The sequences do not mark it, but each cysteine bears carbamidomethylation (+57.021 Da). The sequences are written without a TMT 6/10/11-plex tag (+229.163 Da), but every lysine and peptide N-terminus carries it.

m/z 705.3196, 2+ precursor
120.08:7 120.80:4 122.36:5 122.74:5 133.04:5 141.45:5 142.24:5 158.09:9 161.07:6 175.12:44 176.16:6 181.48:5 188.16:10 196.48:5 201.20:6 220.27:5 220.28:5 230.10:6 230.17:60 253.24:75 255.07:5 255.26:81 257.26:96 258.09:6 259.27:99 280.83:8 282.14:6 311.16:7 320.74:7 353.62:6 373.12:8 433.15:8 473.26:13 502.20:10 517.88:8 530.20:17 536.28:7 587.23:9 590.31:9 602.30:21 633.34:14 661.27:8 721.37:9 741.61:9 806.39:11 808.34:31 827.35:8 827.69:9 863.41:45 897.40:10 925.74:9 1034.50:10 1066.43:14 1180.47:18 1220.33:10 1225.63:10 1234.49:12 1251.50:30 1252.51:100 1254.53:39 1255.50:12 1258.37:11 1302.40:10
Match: NEEFGGPCDR [99%]
Modifications: only the fixed ones; Calculated mass: 1408.6244 Da; Error: +0.2 ppm; Share of listed intensity explained: 27%; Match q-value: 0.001; Stretches of unproven order: P7-D9
Identified fragments: [(230.17, "whole tag"), (863.41, "b6"), (175.12, "y1"), (808.34, "y7"), (602.30, "b3"), (530.20, "y4-NH3"), (1066.43, "y9"), (473.26, "b2"), (806.39, "b5"), (587.23, "y5-NH3"), (158.09, "y1-NH3"), (433.15, "y3-NH3"), (373.12, "internal PCD"), (661.27, "y6"), (120.08, "imm. F"), (133.04, "imm. C(cam)")]

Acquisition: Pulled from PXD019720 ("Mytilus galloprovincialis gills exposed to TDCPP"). Organism: Mytilus galloprovincialis. Experimental condition: run type: fraction series; material: gills; mixed conditions: control, solvent control (acetone) and TDCPP 10 µg/L at 7 and 28 days; extract: high pH reversed-phase peptide fraction; fraction: fraction 1. Digestion enzyme: trypsin. Measurements were performed with LTQ Orbitrap Elite as the instrument.